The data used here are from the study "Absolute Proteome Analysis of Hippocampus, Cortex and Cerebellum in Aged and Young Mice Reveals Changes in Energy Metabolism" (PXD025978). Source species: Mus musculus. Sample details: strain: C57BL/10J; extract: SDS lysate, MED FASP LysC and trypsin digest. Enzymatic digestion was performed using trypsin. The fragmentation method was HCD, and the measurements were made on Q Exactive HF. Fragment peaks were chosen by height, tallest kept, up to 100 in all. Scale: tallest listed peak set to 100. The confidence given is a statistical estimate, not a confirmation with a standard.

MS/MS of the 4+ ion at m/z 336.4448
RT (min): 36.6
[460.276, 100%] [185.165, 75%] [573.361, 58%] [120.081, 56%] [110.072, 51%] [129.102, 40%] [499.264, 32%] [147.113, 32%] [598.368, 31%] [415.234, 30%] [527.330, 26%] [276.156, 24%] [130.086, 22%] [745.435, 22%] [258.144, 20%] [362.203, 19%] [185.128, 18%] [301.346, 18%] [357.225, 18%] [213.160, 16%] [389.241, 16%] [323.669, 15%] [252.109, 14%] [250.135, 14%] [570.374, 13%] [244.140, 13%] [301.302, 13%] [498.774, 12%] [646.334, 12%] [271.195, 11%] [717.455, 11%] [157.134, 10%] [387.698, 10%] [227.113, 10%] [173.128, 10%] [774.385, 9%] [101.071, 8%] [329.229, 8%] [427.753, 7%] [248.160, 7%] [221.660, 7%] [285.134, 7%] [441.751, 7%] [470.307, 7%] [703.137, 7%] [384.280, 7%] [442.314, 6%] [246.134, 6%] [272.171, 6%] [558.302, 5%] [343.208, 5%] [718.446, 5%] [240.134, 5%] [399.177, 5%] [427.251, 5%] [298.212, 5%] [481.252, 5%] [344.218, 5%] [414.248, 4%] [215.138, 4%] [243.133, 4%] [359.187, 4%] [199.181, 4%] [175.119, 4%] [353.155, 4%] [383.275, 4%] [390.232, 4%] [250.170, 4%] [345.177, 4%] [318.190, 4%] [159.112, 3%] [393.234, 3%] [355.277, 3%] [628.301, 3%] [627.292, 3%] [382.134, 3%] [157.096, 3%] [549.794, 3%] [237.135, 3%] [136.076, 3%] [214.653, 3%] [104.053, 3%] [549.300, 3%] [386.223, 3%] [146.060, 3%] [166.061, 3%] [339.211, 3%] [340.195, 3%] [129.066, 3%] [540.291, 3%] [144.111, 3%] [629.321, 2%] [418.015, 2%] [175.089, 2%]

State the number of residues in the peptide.
12 residues in total.

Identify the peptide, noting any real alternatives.
- VSRLLGAFHNTK (confidence 0.99)

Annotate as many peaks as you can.
110.07: H immonium, 120.08: F immonium, 129.10: y1-H2O, 130.09: y1-NH3, 147.11: y1, 159.11: a2, 248.16: y2, 250.14: y4²⁺, 323.67: y5²⁺, 339.21: SRL-H2O internal, 343.21: b3, 345.18: y3-NH3, 353.16: HNT internal, 357.23: SRL internal, 359.19: y6²⁺, 362.20: y3, 383.28: RLL internal, 386.22: y10³⁺, 387.70: y7²⁺, 399.18: FHN internal, 415.23: y11³⁺, 470.31: SRLL internal, 481.25: y4-H2O, 499.26: y4, 646.33: y5, 774.39: y7

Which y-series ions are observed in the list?
y1, y2, y3, y4, y5, y6, y7, y10 and y11.

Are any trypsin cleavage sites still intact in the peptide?
Number missed: 1, directly after R3.